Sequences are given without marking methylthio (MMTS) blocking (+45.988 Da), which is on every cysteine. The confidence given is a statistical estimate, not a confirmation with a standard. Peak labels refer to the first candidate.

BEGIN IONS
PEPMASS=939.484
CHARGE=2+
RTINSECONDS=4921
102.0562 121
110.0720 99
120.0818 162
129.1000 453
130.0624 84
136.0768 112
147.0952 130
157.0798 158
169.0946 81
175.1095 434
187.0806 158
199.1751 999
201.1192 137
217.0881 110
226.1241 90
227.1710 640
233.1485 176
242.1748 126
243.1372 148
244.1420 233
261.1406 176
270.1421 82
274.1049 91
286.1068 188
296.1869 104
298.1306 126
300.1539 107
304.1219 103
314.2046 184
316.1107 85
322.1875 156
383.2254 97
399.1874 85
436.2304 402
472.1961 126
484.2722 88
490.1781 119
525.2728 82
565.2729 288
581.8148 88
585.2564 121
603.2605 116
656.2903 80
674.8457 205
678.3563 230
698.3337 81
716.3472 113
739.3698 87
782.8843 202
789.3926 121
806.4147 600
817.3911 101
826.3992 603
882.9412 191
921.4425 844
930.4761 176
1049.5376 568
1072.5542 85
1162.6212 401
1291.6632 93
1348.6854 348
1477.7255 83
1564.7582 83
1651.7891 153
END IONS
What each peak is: 102.0562 = immonium E, 120.0818 = immonium F, 274.1049 = internal SEG, 300.1539 = internal GEL, 314.2046 = b3, 322.1875 = y2, 383.2254 = b4-H2O, 436.2304 = y3, 525.2728 = y8²⁺, 565.2729 = y4, 581.8148 = y9²⁺, 674.8457 = y11²⁺, 678.3563 = y5, 698.3337 = b7-H2O, 716.3472 = b7, 739.3698 = y12²⁺, 782.8843 = y13²⁺, 789.3926 = y6-NH3, 806.4147 = y6, 817.3911 = y14-H2O²⁺, 826.3992 = y14²⁺, 882.9412 = y15²⁺, 921.4425 = y7, 930.4761 = prec-H2O²⁺, 1049.5376 = y8, 1072.5542 = b10, 1162.6212 = y9, 1291.6632 = y10, 1348.6854 = y11, 1477.7255 = y12, 1564.7582 = y13, 1651.7891 = y14
Proposed peptides: {"LLSSEGELKDQLENFR": 0.99}
Bonds covered: 14 of 15
Residues whose order the peaks leave open: F15-R16

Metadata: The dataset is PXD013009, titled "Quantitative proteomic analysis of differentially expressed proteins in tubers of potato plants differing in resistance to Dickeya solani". In terms of species, the sample is from Solanum tuberosum. Experimental condition: material: tuber tissue. The enzyme used for digestion was trypsin. Instrument used: Q Exactive.